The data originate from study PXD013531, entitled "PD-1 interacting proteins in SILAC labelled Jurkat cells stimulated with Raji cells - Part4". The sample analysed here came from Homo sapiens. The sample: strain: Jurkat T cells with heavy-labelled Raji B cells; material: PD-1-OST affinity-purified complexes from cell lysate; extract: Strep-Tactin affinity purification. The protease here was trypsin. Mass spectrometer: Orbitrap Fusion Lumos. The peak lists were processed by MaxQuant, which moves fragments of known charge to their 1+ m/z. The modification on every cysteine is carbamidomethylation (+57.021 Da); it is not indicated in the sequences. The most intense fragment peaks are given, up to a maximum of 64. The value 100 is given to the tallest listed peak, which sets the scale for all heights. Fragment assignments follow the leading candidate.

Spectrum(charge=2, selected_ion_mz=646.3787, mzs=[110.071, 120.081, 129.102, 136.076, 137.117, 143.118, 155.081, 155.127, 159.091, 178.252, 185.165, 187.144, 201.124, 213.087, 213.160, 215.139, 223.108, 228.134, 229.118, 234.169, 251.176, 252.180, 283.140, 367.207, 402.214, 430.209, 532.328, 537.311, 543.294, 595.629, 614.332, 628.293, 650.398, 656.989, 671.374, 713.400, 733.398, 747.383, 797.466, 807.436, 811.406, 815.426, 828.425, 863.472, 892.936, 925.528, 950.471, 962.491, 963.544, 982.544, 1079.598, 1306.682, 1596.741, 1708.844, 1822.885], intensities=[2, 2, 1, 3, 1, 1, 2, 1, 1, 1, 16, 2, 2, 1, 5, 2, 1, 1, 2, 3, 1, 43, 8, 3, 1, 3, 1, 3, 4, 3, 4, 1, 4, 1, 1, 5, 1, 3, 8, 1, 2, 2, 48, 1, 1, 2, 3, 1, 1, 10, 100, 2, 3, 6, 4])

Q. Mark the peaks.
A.
y1 155.127
y2 252.180
y3 367.207
y5 537.311
y6 650.398
y7 797.466
y8 925.528
y9 982.544
y10 1079.598
b2 213.160
y1-H2O 137.117
y2-H2O 234.169
a2 185.165
int PG 155.081
int DP 213.087
int PGQ 283.140
int PGQF 430.209
int PGQFL 543.294
int PGQFLA 614.332
imm(F) 120.081

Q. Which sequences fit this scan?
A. IVPGQFLAVDPK(+8)
Est. probability: 0.99

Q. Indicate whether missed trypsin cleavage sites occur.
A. None were missed.